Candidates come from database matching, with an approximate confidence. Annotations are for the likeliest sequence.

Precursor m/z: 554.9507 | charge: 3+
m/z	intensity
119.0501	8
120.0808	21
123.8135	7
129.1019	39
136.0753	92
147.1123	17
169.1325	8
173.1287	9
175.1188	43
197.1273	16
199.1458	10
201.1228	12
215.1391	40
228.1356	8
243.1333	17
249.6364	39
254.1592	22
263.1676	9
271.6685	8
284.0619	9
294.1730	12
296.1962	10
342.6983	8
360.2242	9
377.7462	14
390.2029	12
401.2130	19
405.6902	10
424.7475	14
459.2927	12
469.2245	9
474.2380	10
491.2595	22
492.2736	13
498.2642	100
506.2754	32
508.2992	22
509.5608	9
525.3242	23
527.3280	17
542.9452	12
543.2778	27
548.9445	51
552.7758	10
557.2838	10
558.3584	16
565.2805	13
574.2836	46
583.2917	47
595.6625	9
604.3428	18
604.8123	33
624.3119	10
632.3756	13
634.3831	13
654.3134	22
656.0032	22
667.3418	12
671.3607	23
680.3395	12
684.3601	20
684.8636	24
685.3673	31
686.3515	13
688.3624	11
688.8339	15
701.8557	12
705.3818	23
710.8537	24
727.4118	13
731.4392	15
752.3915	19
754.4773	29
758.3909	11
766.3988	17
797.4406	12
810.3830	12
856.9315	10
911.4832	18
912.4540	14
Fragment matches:
* 175.12 = y1
* 401.21 = y3
* 498.26 = y4
* 249.64 = y4++
* 727.41 = y6
* 654.31 = y11++
* 710.85 = y12++
* 474.24 = y12+++
* 243.13 = b2
* 583.29 = b10++
* 680.34 = b12++
* 701.86 = y12-H2O++
* 758.39 = y13-H2O++
* 574.28 = b10-H2O++
* 215.14 = a2
* 548.94 = prec-H2O+++
Assignment: ELIVNSIETKPPER with a calcium ion in place of two protons (+37.947 Da) (unlocalised) (high, 90%)
Protein: Factor interacting with DNA helicase PcrA (BATR1942_16680, A0ABN3ZF98) | Location: 320-333 | Species: Bacillus atrophaeus

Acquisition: The biological source of the sample is Bacillus atrophaeus ATCC 9372. Recorded for this sample: strain: ATCC 9372; material: spores; extract: SDS-PAGE single band, trypsin digest. The enzyme used for digestion was trypsin. Acquisition was done on Q Exactive HF.